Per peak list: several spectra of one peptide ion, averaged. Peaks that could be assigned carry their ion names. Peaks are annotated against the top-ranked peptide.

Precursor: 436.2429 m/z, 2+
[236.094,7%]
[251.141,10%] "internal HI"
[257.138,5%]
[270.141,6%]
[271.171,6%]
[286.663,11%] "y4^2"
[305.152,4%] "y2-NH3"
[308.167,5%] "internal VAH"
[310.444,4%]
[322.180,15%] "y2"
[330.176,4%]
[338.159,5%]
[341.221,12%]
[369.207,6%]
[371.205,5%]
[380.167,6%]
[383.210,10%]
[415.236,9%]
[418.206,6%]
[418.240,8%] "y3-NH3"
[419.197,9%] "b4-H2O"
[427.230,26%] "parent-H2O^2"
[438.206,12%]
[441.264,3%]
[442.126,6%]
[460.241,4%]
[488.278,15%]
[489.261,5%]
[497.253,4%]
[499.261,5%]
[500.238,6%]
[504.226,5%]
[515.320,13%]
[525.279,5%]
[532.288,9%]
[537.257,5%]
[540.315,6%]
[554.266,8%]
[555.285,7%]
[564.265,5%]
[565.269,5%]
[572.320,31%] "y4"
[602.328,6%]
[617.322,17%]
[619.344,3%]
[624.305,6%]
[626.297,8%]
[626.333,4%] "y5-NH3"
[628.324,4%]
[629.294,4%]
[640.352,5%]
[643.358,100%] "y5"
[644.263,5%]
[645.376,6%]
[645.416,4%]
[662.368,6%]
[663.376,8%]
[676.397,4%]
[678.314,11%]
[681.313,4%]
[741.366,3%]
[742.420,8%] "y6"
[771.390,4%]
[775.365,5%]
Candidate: EVAHIFR (prob. 98%)
Molecular formula: C40H62N12O10
Calculated mass: 870.4712 Da
Intensity explained: 41%

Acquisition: Source organism: Zea mays. The experiment used CID for fragmentation.